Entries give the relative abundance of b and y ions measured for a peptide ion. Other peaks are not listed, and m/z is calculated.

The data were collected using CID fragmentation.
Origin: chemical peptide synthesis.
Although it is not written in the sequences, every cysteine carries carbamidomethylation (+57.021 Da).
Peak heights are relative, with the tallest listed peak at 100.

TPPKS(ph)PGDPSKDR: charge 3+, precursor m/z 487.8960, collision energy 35
175.119 7 y1
199.108 11 b2
212.631 1 b4^2
290.146 2 y2
296.160 5 b3
301.666 21 y5^2
344.657 2 b6^2
359.180 7 y6^2
373.168 4 b7^2
387.691 3 y7^2
418.241 6 y3
424.255 6 b4
430.681 12 b8^2
436.217 43 y8^2
479.208 43 b9^2
505.273 4 y4
519.716 6 y9^2
583.764 34 y10^2
586.771 9 b11^2
591.254 9 b5
602.326 13 y5
632.290 100 y11^2
644.284 9 b12^2
680.816 7 y12^2
688.307 3 b6
717.353 2 y6
860.355 3 b8
871.427 2 y8

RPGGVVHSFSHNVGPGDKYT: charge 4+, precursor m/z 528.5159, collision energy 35
283.129 5 y2
340.666 12 y6^2
352.204 12 b7^2
369.177 4 y7^2
387.869 7 b11^3
395.720 5 b8^2
411.224 2 y3
418.711 1 y8^2
425.883 100 b12^3
458.906 81 b13^3
467.272 4 b5
469.254 3 b9^2
470.221 2 y13^3
475.733 3 y9^2
477.913 59 b14^3
510.264 10 b15^3
512.770 8 b10^2
515.908 7 y14^3
566.341 10 b6
567.613 7 b17^3
581.299 12 b11^2
581.953 1 y16^3
583.272 3 y5
587.778 1 y11^2
600.960 1 y17^3
610.312 16 b18^3
619.967 1 y18^3
638.321 15 b12^2
652.318 1 y19^3
661.312 4 y12^2
664.666 15 b19^3
680.325 22 y6
687.855 11 b13^2
703.400 1 b7
704.828 15 y13^2
716.366 15 b14^2
737.346 47 y7
764.892 1 b15^2
773.358 3 y14^2
793.403 1 b16^2
836.415 5 y8
850.916 6 b17^2

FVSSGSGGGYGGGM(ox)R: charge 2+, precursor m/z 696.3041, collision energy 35
247.144 13 b2
322.154 2 y2
334.176 8 b3
379.176 4 y3
385.666 2 y8^2
421.208 2 b4
436.197 11 y4
457.693 1 y10^2
478.230 4 b5
486.204 9 y11^2
493.219 41 y5
529.720 10 y12^2
565.262 8 b6
573.236 100 y13^2
622.283 4 b7
622.770 4 y14^2
656.282 14 y6
679.305 8 b8
713.304 19 y7
736.326 3 b9
770.325 25 y8
827.346 47 y9
899.389 10 b10
914.378 24 y10
956.411 4 b11
971.400 29 y11
1013.432 2 b12
1058.432 23 y12
1145.464 49 y13
1217.489 3 b14

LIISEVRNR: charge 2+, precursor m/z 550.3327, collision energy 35
175.119 17 y1
227.175 64 b2
272.669 39 y4^2
289.162 19 y2
337.191 6 y5^2
340.259 11 b3
380.707 25 y6^2
427.292 6 b4
437.249 100 y7^2
445.263 8 y3
463.277 6 b8^2
493.791 39 y8^2
544.331 36 y4
655.403 6 b6
673.374 11 y5
760.406 47 y6
811.504 22 b7
873.490 44 y7
925.547 44 b8

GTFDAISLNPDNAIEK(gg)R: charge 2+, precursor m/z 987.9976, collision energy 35
417.257 7 y2
421.172 2 b4
492.209 4 b5
528.775 2 y8^2
546.299 11 y3
585.797 7 y9^2
605.293 9 b6
642.339 2 y10^2
659.383 7 y4
685.855 5 y11^2
692.325 5 b7
730.421 8 y5
742.397 6 y12^2
777.915 6 y13^2
805.409 8 b8
835.429 4 y14^2
844.464 17 y6
900.942 12 b16^2
908.963 3 y15^2
919.452 11 b9
959.490 11 y7
1056.543 100 y8
1131.532 3 b11
1170.586 71 y9
1245.575 2 b12
1283.670 19 y10
1316.612 2 b13
1370.702 54 y11
1429.696 4 b14
1483.786 6 y12
1554.823 1 y13
1558.738 3 b15
1800.876 5 b16

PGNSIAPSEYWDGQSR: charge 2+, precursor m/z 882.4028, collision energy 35
269.124 6 b3
356.156 3 b4
447.231 15 y4
469.241 3 b5
540.278 7 b6
562.258 4 y5
612.768 1 y10^2
637.330 1 b7
724.362 2 b8
748.337 6 y6
833.876 1 y15^2
853.405 5 b9
911.401 8 y7
1016.468 2 b10
1040.443 3 y8
1127.475 5 y9
1202.548 2 b11
1224.528 100 y10
1295.565 56 y11
1317.575 10 b12
1408.649 4 y12
1495.681 2 y13

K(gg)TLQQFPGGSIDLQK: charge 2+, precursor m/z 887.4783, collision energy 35
275.171 1 y2
344.193 3 b2
388.255 6 y3
457.277 7 b3
503.282 7 y4
585.336 8 b4
595.314 1 y11^2
616.366 3 y5
659.344 3 y12^2
693.854 3 b12^2
703.398 4 y6
713.394 18 b5
715.886 3 y13^2
750.396 3 b13^2
760.420 5 y7
766.409 2 y14^2
814.426 6 b14^2
817.441 9 y8
860.462 57 b6
914.494 100 y9
957.515 3 b7
1014.537 3 b8
1061.563 34 y10
1071.558 2 b9
1158.590 3 b10
1189.621 10 y11
1271.674 6 b11
1317.680 6 y12
1386.701 11 b12
1430.764 10 y13
1499.785 4 b13
1531.812 2 y14
1627.844 2 b14

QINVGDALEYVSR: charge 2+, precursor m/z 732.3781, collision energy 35
262.151 9 y2
356.193 12 b3
361.219 9 y3
455.261 25 b4
512.283 8 b5
524.283 32 y4
611.807 2 y11^2
627.310 5 b6
653.325 24 y5
668.349 3 y12^2
698.347 12 b7
766.409 17 y6
811.431 18 b8
837.446 14 y7
940.473 20 b9
952.473 18 y8
1009.495 100 y9
1103.537 12 b10
1108.563 42 y10
1202.605 24 b11
1222.606 3 y11
1289.637 7 b12

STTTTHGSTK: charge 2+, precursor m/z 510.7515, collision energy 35
189.087 11 b2
290.135 3 b3
315.664 3 y6^2
366.188 4 y7^2
391.182 6 b4
392.214 15 y4
416.712 5 y8^2
467.235 1 y9^2
492.230 100 b5
630.321 30 y6
731.368 16 y7
832.416 9 y8